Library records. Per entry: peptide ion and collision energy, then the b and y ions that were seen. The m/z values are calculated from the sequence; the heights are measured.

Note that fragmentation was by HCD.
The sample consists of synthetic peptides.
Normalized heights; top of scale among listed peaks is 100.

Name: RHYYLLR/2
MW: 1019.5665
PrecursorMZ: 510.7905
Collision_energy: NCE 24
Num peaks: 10
175.119 100 y1
294.167 6 b2
367.193 9 b5²⁺
432.740 29 y6²⁺
564.350 6 y4
620.294 10 b4
727.414 16 y5
733.378 33 b5
846.462 85 b6
864.473 93 y6

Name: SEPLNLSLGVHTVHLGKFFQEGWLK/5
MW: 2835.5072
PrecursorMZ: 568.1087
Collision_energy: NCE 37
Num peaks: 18
147.113 79 y1
217.082 100 b2
260.197 50 y2
446.276 16 y3
503.298 33 y4
609.662 25 y15³⁺
632.340 38 y5
661.691 17 y17³⁺
676.872 20 y11²⁺
699.386 21 y18³⁺
745.401 27 y12²⁺
760.399 26 y6
845.459 18 y14²⁺
907.467 30 y7
913.989 20 y15²⁺
992.034 20 y17²⁺
1054.536 34 y8
1239.652 19 y10

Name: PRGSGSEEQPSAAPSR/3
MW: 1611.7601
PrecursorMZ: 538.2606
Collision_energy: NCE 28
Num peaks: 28
175.119 1 y1
180.106 1 y3²⁺
215.624 1 y4²⁺
254.161 1 b2
262.151 1 y2
271.638 1 b6²⁺
294.659 1 y6²⁺
336.159 8 b7²⁺
343.185 76 y7²⁺
359.204 14 y3
398.215 8 b4
400.680 25 b8²⁺
407.214 1 y8²⁺
430.241 12 y4
455.236 2 b5
464.710 49 b9²⁺
501.278 13 y5
513.236 3 b10²⁺
542.268 6 b6
556.752 2 b11²⁺
588.310 17 y6
627.789 1 b13²⁺
671.311 21 b7
676.315 1 b14²⁺
685.363 100 y7
800.353 24 b8
813.421 2 y8
928.412 34 b9

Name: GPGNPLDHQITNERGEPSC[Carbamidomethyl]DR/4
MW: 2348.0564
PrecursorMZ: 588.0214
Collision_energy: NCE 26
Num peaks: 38
155.081 10 b2
175.119 3 y1
212.103 4 b3
317.634 1 y5²⁺
326.146 17 b4
326.147 17 y8³⁺
394.688 1 b8²⁺
407.176 1 y10³⁺
440.858 1 y11³⁺
458.717 2 b9²⁺
488.717 1 y8²⁺
515.259 1 b10²⁺
521.239 1 y13³⁺
553.238 1 y9²⁺
565.783 1 b11²⁺
566.925 6 y14³⁺
572.608 1 b16³⁺
605.268 4 y15³⁺
610.260 3 y10²⁺
634.261 2 y5
642.962 4 y16³⁺
651.310 1 b7
660.784 14 y11²⁺
675.313 100 y17³⁺
687.313 1 b19³⁺
687.326 1 b13²⁺
713.328 10 y18³⁺
717.326 11 y12²⁺
725.656 1 b20³⁺
732.335 63 y19³⁺
764.686 1 y20³⁺
781.355 6 y13²⁺
788.369 1 b8
849.884 3 y14²⁺
858.408 1 b16²⁺
907.398 3 y15²⁺
963.940 1 y16²⁺
1012.466 1 y17²⁺

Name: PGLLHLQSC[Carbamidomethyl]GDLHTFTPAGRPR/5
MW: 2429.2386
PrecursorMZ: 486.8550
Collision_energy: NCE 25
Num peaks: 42
155.081 6 b2
175.119 1 y1
252.149 1 y7³⁺
259.658 11 b5²⁺
268.166 5 b3
272.172 1 y2
316.200 7 b6²⁺
327.196 5 y6²⁺
334.854 1 y9³⁺
377.720 4 y7²⁺
380.229 7 b7²⁺
380.540 23 y10³⁺
381.250 3 b4
418.235 100 y11³⁺
423.745 2 b8²⁺
451.254 19 y8²⁺
475.585 3 y13³⁺
476.907 15 b13³⁺
501.778 79 y9²⁺
503.761 2 b9²⁺
510.589 5 b14³⁺
518.309 21 b5
528.928 5 y14³⁺
532.271 1 b10²⁺
557.939 25 y15³⁺
559.612 1 b15³⁺
570.307 18 y10²⁺
589.785 63 b11²⁺
593.294 2 b16³⁺
600.625 7 y16³⁺
626.849 2 y11²⁺
631.393 5 b6
638.320 4 y17³⁺
646.327 4 b12²⁺
653.384 2 y6
684.006 3 y18³⁺
712.873 3 y13²⁺
759.451 3 b7
792.889 1 y14²⁺
836.405 3 y15²⁺
846.483 1 b8
1178.562 1 b11

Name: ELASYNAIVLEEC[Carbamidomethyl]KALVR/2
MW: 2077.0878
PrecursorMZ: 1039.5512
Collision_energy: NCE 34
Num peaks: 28
175.119 19 y1
243.134 21 b2
274.187 5 y2
314.171 11 b3
387.271 10 y3
401.203 5 b4
458.309 12 y4
564.266 2 b5
586.404 6 y5
608.840 2 y10²⁺
678.309 3 b6
700.900 3 y12²⁺
746.434 18 y6
749.346 14 b7
757.922 3 y13²⁺
839.453 2 y14²⁺
875.477 27 y7
882.969 3 y15²⁺
918.488 2 y16²⁺
1004.519 41 y8
1117.603 71 y9
1216.672 100 y10
1329.756 54 y11
1400.793 29 y12
1514.836 33 y13
1677.899 9 y14
1764.931 6 y15
1835.968 3 y16

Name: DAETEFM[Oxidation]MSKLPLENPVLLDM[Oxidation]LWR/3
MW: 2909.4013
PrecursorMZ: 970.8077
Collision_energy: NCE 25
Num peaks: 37
175.119 16 y1
187.071 11 b2
316.114 19 b3
361.198 16 y2
417.162 14 b4
474.282 6 y3
546.204 16 b5
579.821 84 y9²⁺
593.741 16 b10²⁺
621.318 11 y4
636.842 10 y10²⁺
693.273 9 b6
698.810 11 b12²⁺
736.345 45 y5
755.352 9 b13²⁺
806.432 50 y13²⁺
819.873 17 b14²⁺
840.308 9 b7
849.429 66 y6
876.895 15 b15²⁺
925.421 10 b16²⁺
927.021 12 y15²⁺
962.513 100 y7
1036.058 7 y17²⁺
1058.380 10 b9
1061.581 20 y8
1088.039 7 b19²⁺
1109.575 15 y18²⁺
1158.634 98 y9
1183.109 24 y19²⁺
1186.475 14 b10
1272.677 30 y10
1298.155 8 y21²⁺
1299.560 62 b11
1401.719 9 y11
1611.856 10 y13
1752.782 9 b15

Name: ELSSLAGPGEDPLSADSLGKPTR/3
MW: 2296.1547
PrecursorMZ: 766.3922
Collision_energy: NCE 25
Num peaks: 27
175.119 1 y1
243.134 7 b2
330.166 3 b3
373.219 5 y3
379.730 1 y7²⁺
417.198 5 b4
501.314 1 y4
516.278 1 y10²⁺
530.282 5 b5
601.319 8 b6
621.346 9 y12²⁺
658.341 4 b7
678.859 5 y13²⁺
743.381 4 y14²⁺
758.452 2 y7
771.892 4 y15²⁺
820.418 57 y16²⁺
848.929 100 y17²⁺
873.479 2 y8
884.447 70 y18²⁺
940.989 9 y19²⁺
984.505 8 y20²⁺
1028.021 12 y21²⁺
1031.548 3 y10
1062.029 5 b22²⁺
1241.685 8 y12
1356.712 1 y13

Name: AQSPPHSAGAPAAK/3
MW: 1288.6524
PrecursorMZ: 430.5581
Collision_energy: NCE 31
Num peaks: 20
147.113 18 y1
193.624 3 y4²⁺
200.103 56 b2
218.150 11 y2
287.135 9 b3
289.187 4 y3
384.188 2 b4
386.240 25 y4
405.217 28 y9²⁺
453.743 38 y10²⁺
457.277 3 y5
502.270 100 y11²⁺
514.298 15 y6
545.786 83 y12²⁺
585.336 15 y7
618.299 8 b6
672.367 37 y8
705.331 5 b7
809.426 16 y9
906.479 56 y10

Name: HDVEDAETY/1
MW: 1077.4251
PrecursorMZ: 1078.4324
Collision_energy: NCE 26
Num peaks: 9
253.093 20 b2
352.162 21 b3
481.204 28 b4
596.231 47 b5
667.268 49 b6
727.278 2 y6
796.311 100 b7
826.346 6 y7
897.358 64 b8

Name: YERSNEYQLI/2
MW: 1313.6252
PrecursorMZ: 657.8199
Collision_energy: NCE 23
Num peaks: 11
132.102 8 y1
245.186 46 y2
373.245 5 y3
390.170 5 b6²⁺
471.701 7 b7²⁺
535.731 76 b8²⁺
592.273 53 b9²⁺
779.332 21 b6
942.395 30 b7
1070.454 100 b8
1183.538 22 b9

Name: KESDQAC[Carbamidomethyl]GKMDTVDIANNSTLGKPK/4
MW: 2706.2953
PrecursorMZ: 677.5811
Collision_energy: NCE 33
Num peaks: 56
147.113 5 y1
215.143 2 y6³⁺
244.166 39 y2
258.145 3 b2
271.687 1 y5²⁺
294.635 1 b5²⁺
322.211 2 y6²⁺
330.153 3 b6²⁺
345.177 2 b3
365.727 3 y7²⁺
372.261 5 y3
379.167 1 b10³⁺
410.169 1 b7²⁺
422.748 4 y8²⁺
429.282 26 y4
451.192 1 b12³⁺
460.204 10 b4
479.769 8 y9²⁺
502.727 1 b9²⁺
515.288 6 y10²⁺
522.557 2 b14³⁺
542.366 20 y5
560.252 1 b15³⁺
568.247 3 b10²⁺
571.830 2 y11²⁺
583.931 1 b16³⁺
588.262 8 b5
621.945 1 b17³⁺
625.761 10 b11²⁺
629.344 1 y12²⁺
630.331 1 y18³⁺
643.414 26 y6
659.299 13 b6
659.960 2 b18³⁺
676.284 15 b12²⁺
688.970 2 b19³⁺
725.819 9 b13²⁺
730.446 20 y7
760.347 2 b21³⁺
783.332 100 b14²⁺
819.330 11 b7
839.874 14 b15²⁺
844.489 14 y8
852.435 2 y16²⁺
875.393 10 b16²⁺
876.352 6 b8
932.414 6 b17²⁺
944.993 1 y18²⁺
958.532 17 y9
989.436 2 b18²⁺
1004.447 4 b9
1029.569 10 y10
1135.487 1 b10
1142.653 1 y11
1250.514 1 b11
1257.680 1 y12

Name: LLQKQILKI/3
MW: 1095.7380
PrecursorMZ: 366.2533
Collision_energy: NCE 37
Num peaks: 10
132.102 27 y1
227.175 18 b2
260.197 100 y2
355.234 19 b3
373.281 23 y3
483.329 25 b4
486.365 6 y4
611.388 18 b5
614.424 5 y5
742.519 10 y6